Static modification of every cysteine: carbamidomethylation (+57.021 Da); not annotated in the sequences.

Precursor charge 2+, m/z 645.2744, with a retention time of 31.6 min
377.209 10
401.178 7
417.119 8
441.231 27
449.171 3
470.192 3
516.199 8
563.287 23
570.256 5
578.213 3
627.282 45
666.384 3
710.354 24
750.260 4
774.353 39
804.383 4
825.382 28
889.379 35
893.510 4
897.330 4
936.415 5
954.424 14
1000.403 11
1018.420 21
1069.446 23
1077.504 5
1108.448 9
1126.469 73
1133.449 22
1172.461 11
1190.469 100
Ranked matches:
  VGDEDFGEFM[Oxidation]K (very strong, 99%)
Chemical formula: C56H80N12O21S; Theoretical neutral mass: 1288.5282 Da; Precursor mass error: +4.7 ppm; Explained intensity: 84%; Backbone bonds with an ion: 7 of 10; Stretches of unproven order: E8-K11
Peak identities: y4 570.256; y5 627.282; y6 774.353; y7 889.379; y8 1018.420; y9 1133.449; y10 1190.469; b5 516.199; y5-CH4SO 563.287; y6-CH4SO 710.354; y7-CH4SO 825.382; y8-CH4SO 954.424; y8-H2O 1000.403; y9-CH4SO 1069.446; y10-CH4SO 1126.469; y10-H2O 1172.461; internal-EDFG 449.171

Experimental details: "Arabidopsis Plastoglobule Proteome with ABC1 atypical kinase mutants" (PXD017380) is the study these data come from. Source species: Arabidopsis thaliana. Sample details: strain: Col-0; time: 2.5 weeks growth; medium: soil, 16 hour photoperiod. The proteins had been digested by trypsin. MS used: Q Exactive.